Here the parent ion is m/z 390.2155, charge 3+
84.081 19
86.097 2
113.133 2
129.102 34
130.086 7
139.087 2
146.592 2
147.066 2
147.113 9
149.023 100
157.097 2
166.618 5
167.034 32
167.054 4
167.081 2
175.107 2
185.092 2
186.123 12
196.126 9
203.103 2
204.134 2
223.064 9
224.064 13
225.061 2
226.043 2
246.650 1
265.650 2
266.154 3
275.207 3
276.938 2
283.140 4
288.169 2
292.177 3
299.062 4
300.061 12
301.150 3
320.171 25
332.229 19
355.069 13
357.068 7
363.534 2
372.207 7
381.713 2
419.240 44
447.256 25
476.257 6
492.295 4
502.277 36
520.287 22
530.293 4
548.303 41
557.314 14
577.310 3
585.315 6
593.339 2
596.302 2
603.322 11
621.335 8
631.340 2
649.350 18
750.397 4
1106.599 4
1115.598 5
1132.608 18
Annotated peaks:
m/z 147.11: y(1)
m/z 275.21: y(2)
m/z 332.23: y(3)
m/z 166.62: y(3)++
m/z 447.26: y(4)
m/z 548.30: y(5)
m/z 649.35: y(6)
m/z 750.40: y(7)
m/z 320.17: b(2)
m/z 419.24: b(3)
m/z 520.29: b(4)
m/z 621.34: b(5)
m/z 129.10: y(1)-H2O
m/z 130.09: y(1)-NH3
m/z 530.29: y(5)-H2O
m/z 265.65: y(5)-H2O++
m/z 631.34: y(6)-H2O
m/z 502.28: b(4)-H2O
m/z 603.32: b(5)-H2O
m/z 292.18: a(2)
m/z 492.30: a(4)
m/z 593.34: a(5)
m/z 175.11: internal-TT-CO
m/z 185.09: internal-TT-H2O
m/z 186.12: internal-GK
m/z 203.10: internal-TT
m/z 301.15: internal-DGK
m/z 84.08: imm(K-NH3)
Likeliest peptide: RYVTTTDGKK
Confidence: confident, 99%
Could also be: n/a
Calculated monoisotopic mass: 1167.6248 Da | Cleavages seen: 8 of 9 | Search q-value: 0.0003 | Observed mass: 1167.625 Da | Order not shown by the fragments: R1-Y2

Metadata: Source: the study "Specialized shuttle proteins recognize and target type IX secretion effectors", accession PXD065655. Species: Flavobacterium johnsoniae. Recorded for this sample: strain: CJ1827 (streptomycin-resistant derivative of ATCC 17061); material: cell lysate; medium: Casitone Yeast Extract (CYE); extract: anti-GFP co-immunoprecipitation after DSSO cross-linking. Proteolysis was carried out with trypsin. The instrument in this experiment was Q Exactive Plus. Multiply charged fragments may be listed at their singly charged m/z, since the data were charge-deconvoluted.